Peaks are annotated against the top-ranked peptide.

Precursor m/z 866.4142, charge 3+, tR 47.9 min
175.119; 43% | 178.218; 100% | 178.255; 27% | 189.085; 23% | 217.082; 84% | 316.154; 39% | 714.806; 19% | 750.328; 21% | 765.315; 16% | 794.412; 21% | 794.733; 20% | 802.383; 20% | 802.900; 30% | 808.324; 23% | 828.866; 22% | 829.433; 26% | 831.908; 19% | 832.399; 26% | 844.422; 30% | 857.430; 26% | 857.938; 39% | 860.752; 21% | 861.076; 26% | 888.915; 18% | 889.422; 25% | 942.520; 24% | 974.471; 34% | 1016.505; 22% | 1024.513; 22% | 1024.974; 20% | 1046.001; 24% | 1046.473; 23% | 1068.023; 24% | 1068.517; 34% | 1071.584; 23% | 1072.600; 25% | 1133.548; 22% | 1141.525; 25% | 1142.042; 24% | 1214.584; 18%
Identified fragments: 175.12 y1 +R; 942.52 y8; 1071.58 y9 +E; 888.92 y15 2+; 1024.51 y18 2+ +TAV; 1068.02 y19 2+ +S; 1141.53 y20 2+ +F; 217.08 b2 +SE; 316.15 b3 +V; 189.09 a2; 860.75 prec-NH3 3+; 889.42 y15 2+ M+1; 1068.52 y19 2+ M+1
Proposed peptide: SEVFSTAVDNQPNVEIQVLQGER with a potassium ion in place of a proton (+37.956 Da) (unlocalised)
Chance of being right: 30%
Alternative assignments: something unlisted (prob. 70%)
Precursor neutral mass: 2596.221 Da

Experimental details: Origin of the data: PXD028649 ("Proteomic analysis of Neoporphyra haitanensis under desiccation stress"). This one is from Pyropia haitanensis. The study asks how the intertidal red alga Neoporphyra haitanensis responds at the protein level to desiccation and rehydration cycling. Thalli were air-dried to set relative water contents and then rehydrated. These runs compare fully hydrated thalli with thalli dried to 5% relative water content, using label-free proteomics. Recorded for this sample: material: thalli; treatment: desiccation to 5% relative water content. Digestion: trypsin. Measured on Orbitrap Fusion Lumos (HCD).